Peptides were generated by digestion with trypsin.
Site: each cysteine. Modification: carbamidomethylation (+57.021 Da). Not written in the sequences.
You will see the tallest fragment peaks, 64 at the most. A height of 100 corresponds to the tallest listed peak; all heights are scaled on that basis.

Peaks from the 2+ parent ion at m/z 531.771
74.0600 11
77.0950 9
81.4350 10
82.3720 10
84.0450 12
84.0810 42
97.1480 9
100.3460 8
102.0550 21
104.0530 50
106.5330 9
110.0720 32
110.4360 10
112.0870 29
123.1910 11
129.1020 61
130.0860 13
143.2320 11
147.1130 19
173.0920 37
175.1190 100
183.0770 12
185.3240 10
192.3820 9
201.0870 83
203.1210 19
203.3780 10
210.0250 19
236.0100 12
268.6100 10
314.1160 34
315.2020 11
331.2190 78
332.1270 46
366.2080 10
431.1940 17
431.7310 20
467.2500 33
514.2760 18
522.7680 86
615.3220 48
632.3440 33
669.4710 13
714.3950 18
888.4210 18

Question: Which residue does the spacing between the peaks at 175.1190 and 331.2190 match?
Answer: The step is 156.1000; arginine (R) has residue mass 156.1011 and matches it.

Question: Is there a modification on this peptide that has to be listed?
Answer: Modifications to report: none.

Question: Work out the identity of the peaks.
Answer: 175.12 y_1 +R; 331.22 y_2 +R; 632.34 y_5 +TAE; 366.21 y_6²⁺ +V; 431.73 y_7²⁺ +M; 467.25 y_8²⁺ +A; 201.09 b_2 +EA; 332.13 b_3 +M; 431.19 b_4 +V; 888.42 b_8; 514.28 y_4-NH3; 615.32 y_5-NH3; 714.40 y_6-NH3; 183.08 b_2-H2O; 314.12 b_3-H2O; 102.06 a_1; 173.09 a_2; 522.77 precursor-H2O²⁺; 74.06 immonium T; 84.05 immonium E-H2O; 104.05 immonium M; 112.09 immonium R-NH3

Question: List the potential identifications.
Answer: EAMVTAERR
Conf.: 99%
Close rivals: none in contention